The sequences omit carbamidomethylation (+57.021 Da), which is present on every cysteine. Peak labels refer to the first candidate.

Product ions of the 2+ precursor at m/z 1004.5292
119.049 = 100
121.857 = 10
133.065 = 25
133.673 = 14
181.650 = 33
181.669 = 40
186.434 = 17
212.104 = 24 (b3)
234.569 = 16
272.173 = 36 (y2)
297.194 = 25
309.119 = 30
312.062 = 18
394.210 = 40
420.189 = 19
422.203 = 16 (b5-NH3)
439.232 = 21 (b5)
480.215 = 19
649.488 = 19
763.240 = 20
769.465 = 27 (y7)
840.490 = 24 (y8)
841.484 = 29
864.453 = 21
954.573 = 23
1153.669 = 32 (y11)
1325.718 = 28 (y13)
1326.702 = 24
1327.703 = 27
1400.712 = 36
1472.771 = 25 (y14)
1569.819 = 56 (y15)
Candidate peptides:
1. GPGLNPFGDEALALLAAEPR (prob. 0.90)
Modifications: none | Elemental formula: C90H142N24O28 | Error: +0.7 ppm | Intensity explained: 32% | Bonds covered: 8 of 19 | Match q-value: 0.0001 | From protein: Conserved protein (Rv1025, P96375) | Order taken from the database: G1-G3, L4-N5, G8-D9, E10-L12, L14-E18, P19-R20

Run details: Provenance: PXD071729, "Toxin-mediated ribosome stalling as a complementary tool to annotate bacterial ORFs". Derived from Mycobacterium tuberculosis H37Rv. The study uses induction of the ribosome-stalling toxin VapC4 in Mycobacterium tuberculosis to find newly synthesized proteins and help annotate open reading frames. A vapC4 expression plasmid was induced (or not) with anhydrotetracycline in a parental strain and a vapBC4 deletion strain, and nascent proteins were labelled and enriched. Proteins were subjected to digestion with trypsin. Acquisition was done on Orbitrap Eclipse.